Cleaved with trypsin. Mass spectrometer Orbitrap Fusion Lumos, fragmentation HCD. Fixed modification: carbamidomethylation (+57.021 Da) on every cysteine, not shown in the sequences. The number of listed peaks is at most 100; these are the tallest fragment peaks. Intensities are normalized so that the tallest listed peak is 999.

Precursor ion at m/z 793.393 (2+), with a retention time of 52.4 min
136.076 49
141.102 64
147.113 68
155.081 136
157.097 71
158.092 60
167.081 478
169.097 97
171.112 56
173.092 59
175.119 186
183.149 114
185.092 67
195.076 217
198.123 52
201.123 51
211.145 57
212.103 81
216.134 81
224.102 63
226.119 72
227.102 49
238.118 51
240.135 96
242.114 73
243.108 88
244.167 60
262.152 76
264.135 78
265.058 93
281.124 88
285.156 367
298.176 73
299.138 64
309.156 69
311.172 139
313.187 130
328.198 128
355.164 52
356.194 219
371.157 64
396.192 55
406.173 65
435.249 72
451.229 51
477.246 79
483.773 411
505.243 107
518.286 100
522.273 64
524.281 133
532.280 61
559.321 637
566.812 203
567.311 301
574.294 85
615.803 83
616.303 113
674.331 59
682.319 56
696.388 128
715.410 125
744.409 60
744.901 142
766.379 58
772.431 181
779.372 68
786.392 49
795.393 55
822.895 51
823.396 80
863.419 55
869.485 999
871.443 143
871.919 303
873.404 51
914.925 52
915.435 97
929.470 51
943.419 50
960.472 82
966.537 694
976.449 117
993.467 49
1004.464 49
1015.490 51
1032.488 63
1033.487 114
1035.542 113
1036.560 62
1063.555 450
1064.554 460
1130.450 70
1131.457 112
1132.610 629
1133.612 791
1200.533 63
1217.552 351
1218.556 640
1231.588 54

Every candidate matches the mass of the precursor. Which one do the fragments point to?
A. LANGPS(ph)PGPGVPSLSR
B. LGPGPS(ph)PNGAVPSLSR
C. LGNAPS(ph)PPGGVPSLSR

C, sequence LGNAPS(ph)PPGGVPSLSR. For the b and y ions, the match counts are 10 for A, 4 for B and 13 for C.

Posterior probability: 0.99
Peaks accounted for:
y9 869.485
y12-98 M+1 1133.612
y10 966.537
y5 559.321
y12-98 1132.610
y10^2 483.773
b3 285.156
b4 356.194
y12-98^2 566.812
y1 175.119
y8 772.431
int(PGGV) 311.172
a4 328.198
y7 715.410
y12^2 M+1 616.303
y11-98^2 518.286
int(GNA) 243.108
y12^2 615.803
int(PGG) 212.103
y2 262.152
int(PSL) 298.176
y9^2 435.249
int(PPGG) 309.156
b6-98 522.273
prec-98^2 744.409
y1-17 158.092
b2 171.112